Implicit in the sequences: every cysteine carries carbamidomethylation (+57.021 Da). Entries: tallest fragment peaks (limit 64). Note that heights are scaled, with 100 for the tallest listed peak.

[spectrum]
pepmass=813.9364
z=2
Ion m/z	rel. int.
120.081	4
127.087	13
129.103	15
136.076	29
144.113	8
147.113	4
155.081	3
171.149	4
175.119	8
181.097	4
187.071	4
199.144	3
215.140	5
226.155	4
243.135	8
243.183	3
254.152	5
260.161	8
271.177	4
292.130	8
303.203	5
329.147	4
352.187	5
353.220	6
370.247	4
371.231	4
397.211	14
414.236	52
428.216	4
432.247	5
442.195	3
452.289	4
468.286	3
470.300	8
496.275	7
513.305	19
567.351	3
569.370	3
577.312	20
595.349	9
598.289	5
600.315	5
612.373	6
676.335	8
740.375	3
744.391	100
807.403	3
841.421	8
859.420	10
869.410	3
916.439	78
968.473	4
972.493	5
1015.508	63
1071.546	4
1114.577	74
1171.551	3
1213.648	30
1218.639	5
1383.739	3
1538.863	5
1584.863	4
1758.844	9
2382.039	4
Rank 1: LEK(+43.01)VVVGDPSQEGVK (0.90)
Modifications: carbamylation on K3; Molecular formula: C70H119N19O25; Calculated monoisotopic mass: 1625.8625 Da; Explained intensity: 70%; Taxon: Enterobacter cloacae; Precursor neutral mass: 1625.858 Da
What each peak is:
147.113 → y1
303.203 → y3
432.247 → y4
744.391 → y7
859.420 → y8
916.439 → y9
1015.508 → y10
1114.577 → y11
1213.648 → y12
243.135 → b2
414.236 → b3
513.305 → b4
612.373 → b5
129.103 → y1-H2O
397.211 → b3-NH3
496.275 → b4-NH3
595.349 → b5-NH3
215.140 → a2
171.149 → internal VV-CO
187.071 → internal EG
199.144 → internal VV
243.183 → internal K(+43.01)V-CO
271.177 → internal K(+43.01)V
370.247 → internal K(+43.01)VV
442.195 → internal PSQE
598.289 → internal PSQEGV

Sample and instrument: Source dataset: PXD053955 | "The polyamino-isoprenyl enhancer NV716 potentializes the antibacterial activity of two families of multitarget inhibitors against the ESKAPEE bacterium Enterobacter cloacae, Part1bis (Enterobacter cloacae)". Sample from Enterobacter cloacae. Cleavage enzyme: trypsin. Tandem mass spectra were obtained on Q Exactive Plus. Processing: isotope clusters collapsed and converted to charge 1; other peaks left as measured.